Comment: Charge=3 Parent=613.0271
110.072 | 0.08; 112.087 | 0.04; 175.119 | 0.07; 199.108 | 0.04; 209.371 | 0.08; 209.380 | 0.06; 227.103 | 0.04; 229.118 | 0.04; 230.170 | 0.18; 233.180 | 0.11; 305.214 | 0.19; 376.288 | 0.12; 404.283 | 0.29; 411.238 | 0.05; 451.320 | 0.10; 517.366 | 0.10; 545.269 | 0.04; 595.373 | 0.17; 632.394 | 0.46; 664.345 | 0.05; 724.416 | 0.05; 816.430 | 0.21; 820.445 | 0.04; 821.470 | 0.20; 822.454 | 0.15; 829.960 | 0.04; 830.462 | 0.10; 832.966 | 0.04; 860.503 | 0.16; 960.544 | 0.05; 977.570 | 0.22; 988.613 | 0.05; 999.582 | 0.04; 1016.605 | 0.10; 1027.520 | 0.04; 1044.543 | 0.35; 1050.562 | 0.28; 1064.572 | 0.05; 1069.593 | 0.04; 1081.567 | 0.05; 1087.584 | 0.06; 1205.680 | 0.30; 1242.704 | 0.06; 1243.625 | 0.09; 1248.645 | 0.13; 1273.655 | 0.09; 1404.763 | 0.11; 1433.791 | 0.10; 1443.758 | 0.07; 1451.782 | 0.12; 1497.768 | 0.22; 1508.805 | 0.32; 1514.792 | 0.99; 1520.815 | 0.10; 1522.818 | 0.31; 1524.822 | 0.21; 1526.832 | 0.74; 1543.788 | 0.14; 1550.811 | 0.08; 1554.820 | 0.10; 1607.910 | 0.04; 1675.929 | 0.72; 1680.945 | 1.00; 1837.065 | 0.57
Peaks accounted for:
* 1837.07 = p
* 632.39 = b3
* 1205.68 = y8
* 404.28 = b1
* 977.57 = y6
* 821.47 = y5
* 305.21 = tag ion
* 595.37 = y3
* 860.50 = b5
* 376.29 = a1
* 1016.61 = b6
* 517.37 = b2
* 1433.79 = y10
* 451.32 = y1
* 1242.70 = b8
* 960.54 = y6-NH3
* 724.42 = y4
* 411.24 = y5²⁺
* 988.61 = a6
* 112.09 = immonium R-NH3
* 999.58 = b6-NH3
Proposed peptide: (+304.21)-VIDIDRPEGSK(+304.21)
Est. probability: 99%
Error: -0.4 ppm
Bond coverage: 8 of 10
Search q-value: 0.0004
Protein: Cadherin-13 (LOC103052983, A0A9F2QY75)
Residues: 116-126
Taxon: Python bivittatus
Measured neutral mass: 1836.059 Da
Order taken from the database: I4-D5, G9-S10

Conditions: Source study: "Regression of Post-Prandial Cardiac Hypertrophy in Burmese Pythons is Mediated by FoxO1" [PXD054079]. The sample was prepared from Python bivittatus. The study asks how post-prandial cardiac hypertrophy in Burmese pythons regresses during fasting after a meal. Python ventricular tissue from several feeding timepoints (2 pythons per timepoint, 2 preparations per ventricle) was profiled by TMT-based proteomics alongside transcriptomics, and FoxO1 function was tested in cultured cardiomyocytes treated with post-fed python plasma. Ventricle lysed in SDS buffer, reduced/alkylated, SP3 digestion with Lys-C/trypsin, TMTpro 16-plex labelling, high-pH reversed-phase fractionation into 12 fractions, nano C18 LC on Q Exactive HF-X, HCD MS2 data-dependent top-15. Sample details: material: heart ventricle tissue; mixed: pooled feeding timepoints (TMT multiplex). Enzyme: trypsin. Mass spectrometer: Q Exactive HF-X. Note that fragments of known charge are reported as if singly charged.